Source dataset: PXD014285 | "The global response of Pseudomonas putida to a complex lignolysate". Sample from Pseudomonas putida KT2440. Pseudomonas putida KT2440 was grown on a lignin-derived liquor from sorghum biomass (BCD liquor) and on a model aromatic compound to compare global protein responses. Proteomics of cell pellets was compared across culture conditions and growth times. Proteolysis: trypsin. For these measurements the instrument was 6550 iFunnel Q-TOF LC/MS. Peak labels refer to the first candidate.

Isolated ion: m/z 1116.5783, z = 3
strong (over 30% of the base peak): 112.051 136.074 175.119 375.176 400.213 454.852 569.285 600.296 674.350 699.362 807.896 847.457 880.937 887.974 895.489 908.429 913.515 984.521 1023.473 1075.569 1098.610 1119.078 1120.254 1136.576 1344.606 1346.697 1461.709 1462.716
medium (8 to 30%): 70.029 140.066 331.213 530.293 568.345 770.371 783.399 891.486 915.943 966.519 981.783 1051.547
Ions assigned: 175.119 = y1+; 331.213 = y3+; 674.350 = y6+; 908.429 = y8+; 1023.473 = y9+; 1136.576 = y10+; 1346.697 = y12+; 1461.709 = y13+; 600.296 = b6+; 699.362 = b7+; 913.515 = b9+; 984.521 = b10+; 807.896 = y15-NH3++; 783.399 = b8-NH3+; 895.489 = b9-H2O+; 966.519 = b10-H2O+; 136.074 = imm Y; 1462.716 = y13+ isotope
Candidate peptides:
1. TGNVDLVTLALNLYTQGIDPLLDFSDIDGVR | strong
Mods: none
Calculated mass: 3346.7297 Da
Precursor mass error: -5.0 ppm
Bonds covered: 12 of 30
Precursor neutral mass: 3346.713 Da
Order not shown by the fragments: T1-L6, T8-L9, L11-I18, P20-L21, F24-S25, D26-D28, G29-V30